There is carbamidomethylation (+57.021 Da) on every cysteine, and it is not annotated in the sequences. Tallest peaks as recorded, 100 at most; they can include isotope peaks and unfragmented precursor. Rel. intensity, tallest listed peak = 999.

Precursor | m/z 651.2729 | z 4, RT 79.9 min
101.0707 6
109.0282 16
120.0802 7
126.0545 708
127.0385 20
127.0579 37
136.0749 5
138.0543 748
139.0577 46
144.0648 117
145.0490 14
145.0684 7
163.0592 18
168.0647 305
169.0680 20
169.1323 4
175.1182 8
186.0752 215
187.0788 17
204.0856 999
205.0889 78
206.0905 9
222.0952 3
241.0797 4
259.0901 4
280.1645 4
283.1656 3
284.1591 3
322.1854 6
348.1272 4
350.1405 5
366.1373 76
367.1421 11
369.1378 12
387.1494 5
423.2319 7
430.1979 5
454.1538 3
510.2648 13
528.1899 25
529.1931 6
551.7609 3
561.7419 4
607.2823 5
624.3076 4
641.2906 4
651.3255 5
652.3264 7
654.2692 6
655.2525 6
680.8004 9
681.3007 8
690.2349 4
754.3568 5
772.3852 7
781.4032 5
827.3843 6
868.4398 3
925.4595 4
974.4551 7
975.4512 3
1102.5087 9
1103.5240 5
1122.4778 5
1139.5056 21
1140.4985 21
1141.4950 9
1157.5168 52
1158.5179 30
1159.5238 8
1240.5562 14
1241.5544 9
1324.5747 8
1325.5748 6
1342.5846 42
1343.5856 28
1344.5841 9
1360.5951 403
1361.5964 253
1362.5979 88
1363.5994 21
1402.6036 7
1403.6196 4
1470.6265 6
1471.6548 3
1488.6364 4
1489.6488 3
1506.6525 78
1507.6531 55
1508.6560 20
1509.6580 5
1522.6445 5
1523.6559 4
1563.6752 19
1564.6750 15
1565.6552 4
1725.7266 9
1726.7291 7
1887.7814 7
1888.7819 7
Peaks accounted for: -
Top candidate: unassigned

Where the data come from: In terms of species, the sample is from Vibrio cholerae O1 biovar El Tor str. N16961. Anti-FLAG co-immunoprecipitation from mid-log LB cultures; SP3 cleanup, reduction, alkylation, trypsin digestion; nanoLC on Acclaim PepMap C18 (50 cm) coupled to Q Exactive Plus; Proteome Discoverer SequestHT search. Conditions of this sample: material: cell lysate immunoprecipitate; genotype: wild type with empty vector control; treatment: anti-FLAG pull-down; medium: LB; time: mid-log phase. Digested with trypsin. Note that the data were acquired on Q Exactive Plus with HCD fragmentation.